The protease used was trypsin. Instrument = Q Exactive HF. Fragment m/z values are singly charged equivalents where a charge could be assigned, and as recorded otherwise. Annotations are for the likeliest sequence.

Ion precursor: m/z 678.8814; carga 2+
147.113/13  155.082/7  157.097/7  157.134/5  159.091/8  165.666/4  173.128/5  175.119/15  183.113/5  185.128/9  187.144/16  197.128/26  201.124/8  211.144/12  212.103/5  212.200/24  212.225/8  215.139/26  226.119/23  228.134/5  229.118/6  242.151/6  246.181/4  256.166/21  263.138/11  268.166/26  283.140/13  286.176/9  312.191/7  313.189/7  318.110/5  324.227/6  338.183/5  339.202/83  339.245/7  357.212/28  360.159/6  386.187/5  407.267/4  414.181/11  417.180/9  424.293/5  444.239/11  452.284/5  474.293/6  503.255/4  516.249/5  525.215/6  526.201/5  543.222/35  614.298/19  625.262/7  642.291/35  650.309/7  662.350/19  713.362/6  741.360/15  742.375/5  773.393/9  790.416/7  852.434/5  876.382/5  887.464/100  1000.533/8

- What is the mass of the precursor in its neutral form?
  With 1.00728 as the proton mass, (m/z − 1.00728) × 2 = 1355.748 Da.

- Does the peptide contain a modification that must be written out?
  No, there is none to report.

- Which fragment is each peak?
  147.11 [y1 +K], 246.18 [y2 +V], 474.29 [y4 +EV], 662.35 [y6 +GM], 790.42 [y7 +Q], 887.46 [y8 +P], 444.24 [y8(2+)], 1000.53 [y9 +I], 256.17 [b3 +AAL], 357.21 [b4 +T], 773.39 [y7-17], 339.20 [b4-18], 452.28 [b5-18], 268.17 [int(ALT-18)], 283.14 [int(PQG)], 286.18 [int(ALT)], 312.19 [int(TIP)], 318.11 [int(GME)], 360.16 [int(MEV)], 414.18 [int(PQGM)], 417.18 [int(GMEV)], 543.22 [int(PQGME)], 642.29 [int(PQGMEV)]

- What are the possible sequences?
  {"AALTIPQGMEVVK": 0.99}